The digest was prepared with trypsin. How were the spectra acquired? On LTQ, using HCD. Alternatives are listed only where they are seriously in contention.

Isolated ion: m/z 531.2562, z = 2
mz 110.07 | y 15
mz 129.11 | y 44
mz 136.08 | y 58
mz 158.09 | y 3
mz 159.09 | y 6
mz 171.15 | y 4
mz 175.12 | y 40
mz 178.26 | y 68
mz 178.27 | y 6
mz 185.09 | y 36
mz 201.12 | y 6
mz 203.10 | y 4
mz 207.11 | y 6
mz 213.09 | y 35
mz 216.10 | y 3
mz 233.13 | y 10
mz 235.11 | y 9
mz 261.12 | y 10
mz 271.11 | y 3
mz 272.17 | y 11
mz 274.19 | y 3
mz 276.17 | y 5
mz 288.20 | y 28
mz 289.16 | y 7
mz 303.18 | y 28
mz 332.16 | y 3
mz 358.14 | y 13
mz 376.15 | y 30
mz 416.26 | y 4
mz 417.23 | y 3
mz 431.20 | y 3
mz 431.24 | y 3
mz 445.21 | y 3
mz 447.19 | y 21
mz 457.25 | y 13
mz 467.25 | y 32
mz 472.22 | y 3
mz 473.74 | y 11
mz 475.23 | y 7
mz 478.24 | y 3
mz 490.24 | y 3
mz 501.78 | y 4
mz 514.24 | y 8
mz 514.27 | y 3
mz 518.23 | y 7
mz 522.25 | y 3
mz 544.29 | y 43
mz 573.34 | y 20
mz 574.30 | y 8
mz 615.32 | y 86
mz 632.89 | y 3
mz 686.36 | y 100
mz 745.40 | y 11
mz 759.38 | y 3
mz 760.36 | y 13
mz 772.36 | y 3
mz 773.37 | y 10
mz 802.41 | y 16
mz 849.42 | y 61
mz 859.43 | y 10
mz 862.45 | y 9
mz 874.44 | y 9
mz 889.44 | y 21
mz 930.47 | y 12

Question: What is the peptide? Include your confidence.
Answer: DPYAASNAPR
Confidence in the match: 99%
Other contenders: none found

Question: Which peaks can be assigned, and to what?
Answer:
- y7, 686.36
- y6, 615.32
- y8, 849.42
- immonium Y, 136.08
- y5, 544.29
- y1, 175.12
- a2, 185.09
- b2, 213.09
- b3, 376.15
- b4, 447.19
- y4, 457.25
- b3-H2O, 358.14
- y9 2+, 473.74
- y2, 272.17
- internal PY-CO, 233.13
- internal PY, 261.12
- internal YA, 235.11
- b5, 518.23
- internal YA-CO, 207.11
- internal PYA, 332.16
- precursor-H2O 2+, 522.25
- y1-NH3, 158.09

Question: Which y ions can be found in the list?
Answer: y1, y2, y4, y5, y6, y7, y8 and y9.